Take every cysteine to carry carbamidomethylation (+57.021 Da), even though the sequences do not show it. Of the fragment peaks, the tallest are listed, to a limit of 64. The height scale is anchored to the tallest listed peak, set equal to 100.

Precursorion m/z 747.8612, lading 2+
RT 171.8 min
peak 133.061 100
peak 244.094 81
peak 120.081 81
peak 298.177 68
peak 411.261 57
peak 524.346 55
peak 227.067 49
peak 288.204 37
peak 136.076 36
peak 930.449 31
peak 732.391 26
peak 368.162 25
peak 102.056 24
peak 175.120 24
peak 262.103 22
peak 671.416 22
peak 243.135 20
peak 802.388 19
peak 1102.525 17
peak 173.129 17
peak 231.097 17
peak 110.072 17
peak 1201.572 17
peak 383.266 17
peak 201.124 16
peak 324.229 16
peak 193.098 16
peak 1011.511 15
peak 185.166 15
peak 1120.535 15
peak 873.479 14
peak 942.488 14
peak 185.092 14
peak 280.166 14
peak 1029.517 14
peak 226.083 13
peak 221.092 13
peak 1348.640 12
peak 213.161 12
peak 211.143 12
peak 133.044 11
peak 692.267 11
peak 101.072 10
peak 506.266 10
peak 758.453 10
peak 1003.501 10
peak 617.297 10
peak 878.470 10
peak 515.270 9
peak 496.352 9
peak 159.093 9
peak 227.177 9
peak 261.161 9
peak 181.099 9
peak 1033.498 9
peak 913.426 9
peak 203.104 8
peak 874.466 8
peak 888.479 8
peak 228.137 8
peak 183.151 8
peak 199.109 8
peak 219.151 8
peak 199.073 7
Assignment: SPLIIFSDCSLEN (confidence 0.99)
Mods: only the fixed ones
Formula: C65H103N15O23S
Mass error: +0.4 ppm
Intensity explained: 57%
Cleavages seen: 11 of 12
From protein: Aldehyde dehydrogenase 9 family member A1 (ALDH9A1, A0A8V0Y9P9)
Protein's organism: Gallus gallus
Cleavage: one end was not made by the enzyme
Stretches of unproven order: S1-P2
Peaks accounted for: y1 at 133.061, y2 at 262.103, b2 at 185.092, b3 at 298.177, b4 at 411.261, b5 at 524.346, b6 at 671.416, b7 at 758.453, b8 at 873.479, b9 at 1033.498, b10 at 1120.535, y2-18 at 244.094, b3-18 at 280.166, b10-18 at 1102.525, a4 at 383.266, a5 at 496.352, SL-28 internal at 173.129, PL-28 internal at 183.151, SL internal at 201.124, PL internal at 211.143, LI internal at 227.177, LE internal at 243.135, IF internal at 261.161, PLI internal at 324.229, imm(E) at 102.056, imm(F) at 120.081, imm(C(cam)) at 133.044

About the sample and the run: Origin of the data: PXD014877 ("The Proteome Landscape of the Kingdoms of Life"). The sample: organism: Gallus gallus; fraction: high-pH fraction 7. The digest was prepared with trypsin. Instrument: Q Exactive, HCD.